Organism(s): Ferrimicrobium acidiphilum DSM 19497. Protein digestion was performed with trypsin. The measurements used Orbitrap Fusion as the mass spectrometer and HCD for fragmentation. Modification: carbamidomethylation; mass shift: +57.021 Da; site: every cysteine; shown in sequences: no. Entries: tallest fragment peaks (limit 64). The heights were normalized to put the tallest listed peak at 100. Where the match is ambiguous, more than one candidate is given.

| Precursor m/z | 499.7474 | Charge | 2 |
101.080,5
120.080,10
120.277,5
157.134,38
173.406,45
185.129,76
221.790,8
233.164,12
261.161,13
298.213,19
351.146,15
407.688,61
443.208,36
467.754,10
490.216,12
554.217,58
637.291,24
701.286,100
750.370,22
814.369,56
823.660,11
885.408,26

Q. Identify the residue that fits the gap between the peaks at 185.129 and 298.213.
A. Gap of 113.084 observed, consistent with residue mass 113.084 for leucine or isoleucine (L/I).

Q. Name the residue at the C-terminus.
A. Histidine (H)

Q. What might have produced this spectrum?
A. IALFGM(+15.99)HGH - very likely

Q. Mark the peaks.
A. imm. F (120.08), a2 (157.13), b2 (185.13), internal LF-CO (233.16), internal LF (261.16), b3 (298.21), y6^2+ (351.15), y7^2+ (407.69), y8^2+ (443.21), y5-CH4SO (490.22), y5 (554.22), y6-CH4SO (637.29), y6 (701.29), y7-CH4SO (750.37), y7 (814.37), y8 (885.41)

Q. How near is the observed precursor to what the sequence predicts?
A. With a calculated m/z of 499.7475, the error comes to -0.1 ppm.